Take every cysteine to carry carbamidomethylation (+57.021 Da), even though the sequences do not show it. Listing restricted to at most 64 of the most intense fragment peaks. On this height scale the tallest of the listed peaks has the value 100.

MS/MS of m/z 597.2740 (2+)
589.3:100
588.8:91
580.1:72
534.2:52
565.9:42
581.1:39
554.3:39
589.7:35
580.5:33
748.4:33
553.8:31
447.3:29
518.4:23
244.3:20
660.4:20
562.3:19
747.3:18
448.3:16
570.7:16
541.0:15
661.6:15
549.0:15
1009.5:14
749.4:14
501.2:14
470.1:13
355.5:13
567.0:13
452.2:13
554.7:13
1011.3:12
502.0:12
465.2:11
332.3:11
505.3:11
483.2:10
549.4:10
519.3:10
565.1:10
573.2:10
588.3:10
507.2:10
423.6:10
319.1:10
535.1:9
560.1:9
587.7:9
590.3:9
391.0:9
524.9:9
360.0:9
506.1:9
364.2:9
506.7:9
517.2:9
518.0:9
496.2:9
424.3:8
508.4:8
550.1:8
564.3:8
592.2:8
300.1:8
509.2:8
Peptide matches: {"SPDM[Oxidation]SAAAGAATK": "very strong, 99%"}
Modifications: oxidation on M4
Formula: C47H80N14O20S
Monoisotopic mass: 1192.5394 Da
Mass error: -5.0 ppm
Bond coverage: 8 of 12
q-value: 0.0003
Organism: Prymnesium parvum
Measured neutral mass: 1192.533 Da
Fragment assignments: 300.1 is b3; 319.1 is y3; 447.3 is y5; 505.3 is y11^2; 518.4 is y6; 519.3 is y6 isotope; 534.2 is b5; 535.1 is b5 isotope; 553.8 is y12^2; 588.3 is precursor-H2O^2; 589.3 is y7; 660.4 is y8; 747.3 is b8; 1009.5 is y11

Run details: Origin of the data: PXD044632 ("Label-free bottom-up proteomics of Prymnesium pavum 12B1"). The sample analysed here came from Prymnesium parvum. The sample was digested using trypsin. Which instrument and fragmentation? Orbitrap Fusion and CID. Fragment tolerance: 0.5 m/z.